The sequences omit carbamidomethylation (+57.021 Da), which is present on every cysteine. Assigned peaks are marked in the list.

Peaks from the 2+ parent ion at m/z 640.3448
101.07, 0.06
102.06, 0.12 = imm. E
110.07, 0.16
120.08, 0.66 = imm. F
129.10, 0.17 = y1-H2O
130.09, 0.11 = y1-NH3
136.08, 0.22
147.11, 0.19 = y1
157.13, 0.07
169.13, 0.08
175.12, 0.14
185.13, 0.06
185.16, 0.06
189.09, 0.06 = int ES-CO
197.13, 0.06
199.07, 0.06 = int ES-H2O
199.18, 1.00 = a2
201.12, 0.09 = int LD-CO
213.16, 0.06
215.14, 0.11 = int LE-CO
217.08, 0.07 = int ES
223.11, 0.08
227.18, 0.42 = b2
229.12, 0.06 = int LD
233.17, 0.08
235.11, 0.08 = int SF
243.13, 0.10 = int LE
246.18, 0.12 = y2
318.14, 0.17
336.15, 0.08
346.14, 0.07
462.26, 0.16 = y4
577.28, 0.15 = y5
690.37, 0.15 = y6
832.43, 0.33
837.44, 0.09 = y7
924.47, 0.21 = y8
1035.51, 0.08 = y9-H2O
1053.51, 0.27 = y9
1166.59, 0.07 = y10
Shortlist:
#1 LLESFLDSEVK - firm, 99%
Formula: C58H94N12O20; Precursor error: +3.4 ppm; Explained intensity: 72%; Species: Caenorhabditis elegans

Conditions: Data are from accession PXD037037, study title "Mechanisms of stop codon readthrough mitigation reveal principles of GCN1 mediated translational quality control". Organisms in this study: Caenorhabditis elegans and Homo sapiens. Digestion protease: trypsin. The fragmentation method was HCD, and the measurements were made on Q Exactive HF.